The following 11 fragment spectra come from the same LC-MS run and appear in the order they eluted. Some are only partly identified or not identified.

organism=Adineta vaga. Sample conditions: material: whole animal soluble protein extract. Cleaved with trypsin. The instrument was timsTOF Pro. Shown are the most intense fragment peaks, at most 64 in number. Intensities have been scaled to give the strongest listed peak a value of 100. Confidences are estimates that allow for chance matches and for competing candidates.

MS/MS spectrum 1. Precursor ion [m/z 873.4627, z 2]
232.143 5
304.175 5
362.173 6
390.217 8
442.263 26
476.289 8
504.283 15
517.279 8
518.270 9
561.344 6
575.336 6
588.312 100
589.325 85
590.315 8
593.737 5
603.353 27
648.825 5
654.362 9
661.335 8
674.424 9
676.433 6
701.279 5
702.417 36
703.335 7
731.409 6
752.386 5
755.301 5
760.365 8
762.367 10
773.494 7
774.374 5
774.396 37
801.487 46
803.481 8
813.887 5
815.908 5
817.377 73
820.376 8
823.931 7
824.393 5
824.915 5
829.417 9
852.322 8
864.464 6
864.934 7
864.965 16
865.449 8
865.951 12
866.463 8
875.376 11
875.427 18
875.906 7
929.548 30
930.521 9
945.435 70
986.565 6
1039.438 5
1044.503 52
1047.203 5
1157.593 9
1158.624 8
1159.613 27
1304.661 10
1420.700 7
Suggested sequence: VVKDFIVQGGDPTGTGR
Assignment confidence: 99%
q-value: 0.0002
Fragment matches: {"232.143": "y2", "390.217": "y4", "588.312": "y6", "703.335": "y7", "760.365": "y8", "817.377": "y9", "945.435": "y10", "1044.503": "y11", "1157.593": "y12", "1304.661": "y13", "774.396": "y15++", "823.931": "y16++", "442.263": "b4", "589.325": "b5", "702.417": "b6", "801.487": "b7", "929.548": "b8", "986.565": "b9", "1158.624": "b11", "561.344": "a5", "674.424": "a6", "773.494": "a7", "864.464": "precursor-H2O++", "864.934": "precursor-NH3++", "504.283": "KDFI internal"}

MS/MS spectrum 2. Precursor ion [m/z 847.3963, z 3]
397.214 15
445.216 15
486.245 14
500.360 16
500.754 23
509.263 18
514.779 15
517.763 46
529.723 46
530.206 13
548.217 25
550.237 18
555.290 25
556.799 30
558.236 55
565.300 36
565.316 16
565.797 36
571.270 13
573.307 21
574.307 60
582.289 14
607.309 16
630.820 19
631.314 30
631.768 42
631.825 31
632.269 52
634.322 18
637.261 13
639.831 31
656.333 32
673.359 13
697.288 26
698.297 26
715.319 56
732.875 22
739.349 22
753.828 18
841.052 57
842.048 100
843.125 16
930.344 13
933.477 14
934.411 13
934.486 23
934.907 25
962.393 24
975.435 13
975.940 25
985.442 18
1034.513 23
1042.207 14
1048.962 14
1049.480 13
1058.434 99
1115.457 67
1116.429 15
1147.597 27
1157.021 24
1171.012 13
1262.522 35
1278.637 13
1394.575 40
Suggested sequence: QVTDKTPYTIMFGPDMC[Carbamidomethyl]GVDHK
Assignment confidence: 90%
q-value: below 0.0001
Fragment matches: {"555.290": "y5", "715.319": "y6", "1058.434": "y9", "529.723": "y9++", "1115.457": "y10", "558.236": "y10++", "1262.522": "y11", "631.768": "y11++", "697.288": "y12++", "753.828": "y13++", "934.411": "y16++", "1157.021": "y20++", "673.359": "b6", "933.477": "b8", "1034.513": "b9", "517.763": "b9++", "1147.597": "b10", "574.307": "b10++", "1278.637": "b11", "639.831": "b11++", "698.297": "y6-NH3", "975.940": "y17-H2O++", "656.333": "b6-NH3", "565.300": "b10-H2O++", "565.797": "b10-NH3++", "630.820": "b11-H2O++", "631.314": "b11-NH3++", "732.875": "b13-H2O++", "632.269": "y11++ isotope", "934.907": "y16++ isotope"}

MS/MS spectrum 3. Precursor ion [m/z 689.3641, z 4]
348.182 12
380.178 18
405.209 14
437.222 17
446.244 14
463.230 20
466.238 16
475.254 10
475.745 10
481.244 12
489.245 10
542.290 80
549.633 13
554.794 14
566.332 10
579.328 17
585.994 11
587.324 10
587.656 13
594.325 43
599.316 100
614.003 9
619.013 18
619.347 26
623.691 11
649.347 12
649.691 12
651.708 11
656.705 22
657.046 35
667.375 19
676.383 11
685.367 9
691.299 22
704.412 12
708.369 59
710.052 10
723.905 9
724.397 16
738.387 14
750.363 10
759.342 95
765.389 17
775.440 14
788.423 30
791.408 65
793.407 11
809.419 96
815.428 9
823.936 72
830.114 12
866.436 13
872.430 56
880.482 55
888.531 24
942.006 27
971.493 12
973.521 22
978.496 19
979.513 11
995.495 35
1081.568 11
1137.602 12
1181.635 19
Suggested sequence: HETLLNTWLAEHKPLVLC[Carbamidomethyl]GPPGSGK
Assignment confidence: 99%
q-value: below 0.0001
Fragment matches: {"348.182": "y4", "542.290": "y6", "599.316": "y7", "759.342": "y8", "380.178": "y8++", "872.430": "y9", "971.493": "y10", "1181.635": "y12", "723.905": "y14++", "788.423": "y15++", "823.936": "y16++", "549.633": "y16+++", "880.482": "y17++", "587.324": "y17+++", "973.521": "y18++", "649.347": "y18+++", "1137.602": "y21++", "830.114": "y23+++", "481.244": "b4", "594.325": "b5", "708.369": "b6", "809.419": "b7", "405.209": "b7++", "995.495": "b8", "554.794": "b9++", "942.006": "b16++", "738.387": "b19+++", "815.428": "y16-NH3++", "463.230": "b4-H2O", "791.408": "b7-H2O", "489.245": "b8-H2O++", "566.332": "a5", "466.238": "AEHK internal", "587.656": "y17+++ isotope"}

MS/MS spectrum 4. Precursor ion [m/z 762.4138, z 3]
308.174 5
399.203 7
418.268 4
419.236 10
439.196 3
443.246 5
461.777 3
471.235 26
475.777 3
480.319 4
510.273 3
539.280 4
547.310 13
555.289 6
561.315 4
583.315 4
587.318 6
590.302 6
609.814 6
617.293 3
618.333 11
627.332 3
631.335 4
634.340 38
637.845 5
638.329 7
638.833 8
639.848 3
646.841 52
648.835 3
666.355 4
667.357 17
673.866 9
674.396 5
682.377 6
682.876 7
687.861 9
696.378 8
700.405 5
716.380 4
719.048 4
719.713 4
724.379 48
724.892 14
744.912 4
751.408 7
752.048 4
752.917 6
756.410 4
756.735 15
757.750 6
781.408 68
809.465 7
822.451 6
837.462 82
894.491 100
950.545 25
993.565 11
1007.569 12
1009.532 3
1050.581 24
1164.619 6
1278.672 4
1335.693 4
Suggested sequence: IHGYPVGILGNNGVLFSESALK
Assignment confidence: 99%
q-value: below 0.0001
Fragment matches: {"418.268": "y4", "547.310": "y5", "634.340": "y6", "781.408": "y7", "894.491": "y8", "993.565": "y9", "1050.581": "y10", "1164.619": "y11", "1278.672": "y12", "639.848": "y12++", "1335.693": "y13", "724.892": "y14++", "308.174": "b3", "471.235": "b4", "667.357": "b6", "724.379": "b7", "837.462": "b8", "419.236": "b8++", "950.545": "b9", "475.777": "b9++", "1007.569": "b10", "561.315": "b11++", "618.333": "b12++", "646.841": "b13++", "696.378": "b14++", "752.917": "b15++", "631.335": "y12-NH3++", "716.380": "y14-NH3++", "1009.532": "y20-NH3++", "609.814": "b12-NH3++", "637.845": "b13-H2O++", "638.329": "b13-NH3++", "687.861": "b14-NH3++", "809.465": "a8", "756.410": "precursor-H2O+++", "756.735": "precursor-NH3+++", "399.203": "LGNN internal", "480.319": "PVGIL internal", "638.833": "b13-NH3++ isotope"}

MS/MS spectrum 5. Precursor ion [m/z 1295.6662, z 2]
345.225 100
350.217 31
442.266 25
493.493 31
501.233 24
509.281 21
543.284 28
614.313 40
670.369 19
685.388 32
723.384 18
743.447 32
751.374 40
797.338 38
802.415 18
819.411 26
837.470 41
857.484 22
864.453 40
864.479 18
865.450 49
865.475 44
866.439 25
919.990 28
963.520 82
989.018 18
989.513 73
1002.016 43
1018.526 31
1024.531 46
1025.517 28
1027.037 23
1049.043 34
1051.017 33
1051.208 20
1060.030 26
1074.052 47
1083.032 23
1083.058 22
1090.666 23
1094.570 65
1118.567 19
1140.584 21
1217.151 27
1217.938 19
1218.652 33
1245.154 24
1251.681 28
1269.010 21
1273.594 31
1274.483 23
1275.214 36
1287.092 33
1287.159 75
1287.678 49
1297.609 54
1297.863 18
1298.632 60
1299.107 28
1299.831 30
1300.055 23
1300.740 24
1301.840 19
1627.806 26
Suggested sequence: TGGVLDAHLVMHQLTC[Carbamidomethyl]NGVLEGIR
Assignment confidence: 90%
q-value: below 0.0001
Fragment matches: {"345.225": "y3", "743.447": "y7", "857.484": "y8", "1118.567": "y10", "1627.806": "y14", "989.018": "y17++", "1024.531": "y18++", "1245.154": "y23++", "543.284": "b6", "614.313": "b7", "751.374": "b8", "864.453": "b9", "963.520": "b10", "1094.570": "b11", "723.384": "a8", "1287.159": "precursor-NH3++", "350.217": "HLV internal"}

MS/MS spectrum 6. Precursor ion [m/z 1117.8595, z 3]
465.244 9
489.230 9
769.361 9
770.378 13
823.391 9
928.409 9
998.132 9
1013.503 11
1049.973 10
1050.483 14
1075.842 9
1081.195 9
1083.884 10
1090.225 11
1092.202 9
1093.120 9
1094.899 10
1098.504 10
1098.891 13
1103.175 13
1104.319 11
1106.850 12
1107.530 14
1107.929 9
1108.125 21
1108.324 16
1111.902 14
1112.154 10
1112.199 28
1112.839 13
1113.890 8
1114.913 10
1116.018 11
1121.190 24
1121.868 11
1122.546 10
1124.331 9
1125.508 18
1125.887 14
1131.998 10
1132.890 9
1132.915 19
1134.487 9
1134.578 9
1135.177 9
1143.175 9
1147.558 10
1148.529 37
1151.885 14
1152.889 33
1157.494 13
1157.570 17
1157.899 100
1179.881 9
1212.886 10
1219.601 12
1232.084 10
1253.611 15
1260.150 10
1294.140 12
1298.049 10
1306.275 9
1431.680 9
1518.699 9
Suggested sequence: KSELFQEDLYPDTTAEEHAITADEWIDGK
Assignment confidence: 60%
Competing matches: another sequence or form (confidence 40%)
Fragment matches: {"1147.558": "y10", "1049.973": "y19++", "489.230": "b8++", "1253.611": "b10", "1112.199": "precursor-NH3+++", "1050.483": "y19++ isotope"}

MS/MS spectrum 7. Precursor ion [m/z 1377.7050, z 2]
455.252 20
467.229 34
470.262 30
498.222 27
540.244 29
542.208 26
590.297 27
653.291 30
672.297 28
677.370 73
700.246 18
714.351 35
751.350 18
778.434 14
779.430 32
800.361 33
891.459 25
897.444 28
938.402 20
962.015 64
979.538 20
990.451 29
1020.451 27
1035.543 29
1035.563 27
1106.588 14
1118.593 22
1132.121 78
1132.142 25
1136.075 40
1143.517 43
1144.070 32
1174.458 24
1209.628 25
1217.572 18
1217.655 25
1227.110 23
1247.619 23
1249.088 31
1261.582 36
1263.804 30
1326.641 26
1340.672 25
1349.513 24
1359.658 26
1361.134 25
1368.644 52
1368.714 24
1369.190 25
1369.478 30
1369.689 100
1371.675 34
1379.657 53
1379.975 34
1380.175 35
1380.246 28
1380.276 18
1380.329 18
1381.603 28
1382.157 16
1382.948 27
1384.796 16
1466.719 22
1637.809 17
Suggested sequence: NLIEHGINNIVC[Carbamidomethyl]IGGDGSLTGANLFR
Assignment confidence: 90%
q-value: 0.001
Fragment matches: {"677.370": "y6", "778.434": "y7", "1035.563": "y10", "470.262": "b4", "891.459": "b8", "1118.593": "b10", "1217.655": "b11", "1247.619": "y13-NH3", "590.297": "b5-NH3", "1359.658": "b12-H2O", "1368.714": "precursor-H2O++", "1369.190": "precursor-NH3++"}

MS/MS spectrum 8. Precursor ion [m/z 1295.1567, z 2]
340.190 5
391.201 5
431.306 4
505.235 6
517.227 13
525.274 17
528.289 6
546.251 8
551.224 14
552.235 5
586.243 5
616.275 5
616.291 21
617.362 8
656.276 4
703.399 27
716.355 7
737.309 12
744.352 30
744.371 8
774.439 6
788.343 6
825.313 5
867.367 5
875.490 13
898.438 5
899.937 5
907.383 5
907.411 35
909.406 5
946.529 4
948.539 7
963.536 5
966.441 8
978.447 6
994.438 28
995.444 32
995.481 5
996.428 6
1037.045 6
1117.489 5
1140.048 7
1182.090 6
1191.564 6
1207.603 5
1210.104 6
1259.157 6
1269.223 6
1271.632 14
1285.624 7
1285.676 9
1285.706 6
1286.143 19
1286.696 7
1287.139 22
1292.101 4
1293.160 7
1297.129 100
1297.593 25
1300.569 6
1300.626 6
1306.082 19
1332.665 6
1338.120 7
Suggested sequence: GIWC[Carbamidomethyl]VQYSPVNPELATASADGLIK
Assignment confidence: 90%
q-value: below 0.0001; Source protein: U3 small nucleolar RNA-associated protein 13 C-terminal domain-containing protein (XAT740_LOCUS12015, A0A814F3N3)
Fragment matches: {"703.399": "y7", "774.439": "y8", "875.490": "y9", "946.529": "y10", "1285.706": "y13", "1037.045": "y20++", "1210.104": "y22++", "517.227": "b4", "616.291": "b5", "744.352": "b6", "907.411": "b7", "994.438": "b8", "716.355": "a6", "1286.143": "precursor-H2O++", "340.190": "PEL internal", "391.201": "VQY internal", "995.444": "b8 isotope"}

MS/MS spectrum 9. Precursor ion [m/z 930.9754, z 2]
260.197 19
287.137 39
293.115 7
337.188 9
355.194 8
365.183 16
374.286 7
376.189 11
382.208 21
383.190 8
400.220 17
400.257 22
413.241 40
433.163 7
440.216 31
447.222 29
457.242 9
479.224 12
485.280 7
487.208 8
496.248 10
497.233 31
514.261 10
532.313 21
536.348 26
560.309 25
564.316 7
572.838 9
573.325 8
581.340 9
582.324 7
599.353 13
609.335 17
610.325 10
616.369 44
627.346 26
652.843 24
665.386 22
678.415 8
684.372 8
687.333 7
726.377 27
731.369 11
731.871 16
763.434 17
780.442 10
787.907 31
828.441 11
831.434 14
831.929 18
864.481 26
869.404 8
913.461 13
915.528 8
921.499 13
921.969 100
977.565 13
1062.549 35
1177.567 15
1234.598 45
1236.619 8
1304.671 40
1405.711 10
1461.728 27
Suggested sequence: QASLGGLGDSFYEYLLK
Assignment confidence: 99%
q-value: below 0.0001
Fragment matches: {"260.197": "y2", "536.348": "y4", "665.386": "y5", "828.441": "y6", "1062.549": "y8", "1177.567": "y9", "1234.598": "y10", "1461.728": "y13", "731.369": "y13++", "787.907": "y14++", "831.434": "y15++", "287.137": "b3", "400.220": "b4", "457.242": "b5", "514.261": "b6", "627.346": "b7", "684.372": "b8", "382.208": "b4-H2O", "383.190": "b4-NH3", "440.216": "b5-NH3", "496.248": "b6-H2O", "497.233": "b6-NH3", "609.335": "b7-H2O", "610.325": "b7-NH3", "869.404": "b10-NH3", "599.353": "a7", "921.969": "precursor-H2O++", "293.115": "YE internal", "731.871": "y13++ isotope", "831.929": "y15++ isotope"}

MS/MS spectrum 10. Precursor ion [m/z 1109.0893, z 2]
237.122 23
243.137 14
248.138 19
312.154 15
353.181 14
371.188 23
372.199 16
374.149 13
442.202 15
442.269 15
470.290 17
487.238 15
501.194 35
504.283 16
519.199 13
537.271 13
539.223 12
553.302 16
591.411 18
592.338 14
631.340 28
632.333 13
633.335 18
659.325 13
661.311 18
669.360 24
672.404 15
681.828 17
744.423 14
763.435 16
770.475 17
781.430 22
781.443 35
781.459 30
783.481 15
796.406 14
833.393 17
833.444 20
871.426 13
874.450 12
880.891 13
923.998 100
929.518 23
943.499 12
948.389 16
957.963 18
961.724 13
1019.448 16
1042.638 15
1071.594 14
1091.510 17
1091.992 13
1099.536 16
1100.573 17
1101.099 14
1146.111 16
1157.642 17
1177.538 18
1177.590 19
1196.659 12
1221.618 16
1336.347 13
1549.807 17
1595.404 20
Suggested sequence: ELQPSIIFIDEVDSLLTER
Assignment confidence: 90%
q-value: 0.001
Fragment matches: {"833.444": "y7", "1549.807": "y13", "923.998": "y16++", "243.137": "b2", "371.188": "b3", "781.443": "b7", "353.181": "b3-H2O", "537.271": "b5-H2O", "763.435": "b7-H2O", "1100.573": "precursor-NH3++"}

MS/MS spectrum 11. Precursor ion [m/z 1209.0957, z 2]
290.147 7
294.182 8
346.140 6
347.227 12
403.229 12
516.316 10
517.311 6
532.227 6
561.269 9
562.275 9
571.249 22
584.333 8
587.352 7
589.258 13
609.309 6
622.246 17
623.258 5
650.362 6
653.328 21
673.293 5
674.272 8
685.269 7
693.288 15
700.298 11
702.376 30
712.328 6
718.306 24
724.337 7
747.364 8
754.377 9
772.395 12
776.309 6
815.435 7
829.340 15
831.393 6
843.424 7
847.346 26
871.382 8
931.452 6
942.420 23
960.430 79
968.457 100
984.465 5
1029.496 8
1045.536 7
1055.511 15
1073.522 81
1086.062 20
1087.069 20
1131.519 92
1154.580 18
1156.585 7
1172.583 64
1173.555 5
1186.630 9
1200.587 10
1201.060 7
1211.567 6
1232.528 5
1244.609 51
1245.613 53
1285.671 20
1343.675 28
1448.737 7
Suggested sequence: YTNNEAYFDLIEEIDAIIDR
Assignment confidence: 90%
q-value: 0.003
Fragment matches: {"290.147": "y2", "403.229": "y3", "516.316": "y4", "587.352": "y5", "702.376": "y6", "1186.630": "y10", "650.362": "y11++", "622.246": "b5", "693.288": "b6", "772.395": "y13-H2O++"}